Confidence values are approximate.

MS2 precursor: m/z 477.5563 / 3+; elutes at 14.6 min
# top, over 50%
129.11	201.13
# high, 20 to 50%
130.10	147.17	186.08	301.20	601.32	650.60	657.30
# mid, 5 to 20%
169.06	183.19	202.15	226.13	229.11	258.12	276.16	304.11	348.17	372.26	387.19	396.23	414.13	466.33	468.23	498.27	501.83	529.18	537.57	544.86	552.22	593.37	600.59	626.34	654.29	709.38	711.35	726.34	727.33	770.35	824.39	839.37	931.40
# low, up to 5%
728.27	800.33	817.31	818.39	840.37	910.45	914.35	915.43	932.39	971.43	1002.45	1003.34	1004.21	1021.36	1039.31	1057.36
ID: DLEAANQHFEEK
Est. probability: 0.99
Theoretical neutral mass: 1429.6474 Da
Precursor error: -0.2 ppm
Explained intensity: 45%
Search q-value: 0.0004
Organism: Xenopus laevis
Order taken from the database: D1-L2, Q7-H8, F9-E10
Fragment assignments: y1 147.17; y2 276.16; y4 552.22; y6 817.31; y7 931.40; y7²⁺ 466.33; y8 1002.45; y8²⁺ 501.83; y9²⁺ 537.57; y10²⁺ 601.32; b2 229.11; y1-H2O 129.11; y2-H2O 258.12; y3-H2O 387.19; y6-NH3 800.33; y7-NH3 914.35; a2 201.13; y7-NH3+i 915.43; y7+i 932.39; y8+i 1003.34

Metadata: Sample source (organism): Xenopus laevis. Sample conditions: material: egg extract; extract: biotinylated H3.3 N-terminal tail peptide pull-down, streptavidin beads. Cleaved with trypsin. The mass spectrometer used was Orbitrap Fusion, with HCD as the fragmentation method. The fragment scans are low resolution (about ±0.5 m/z).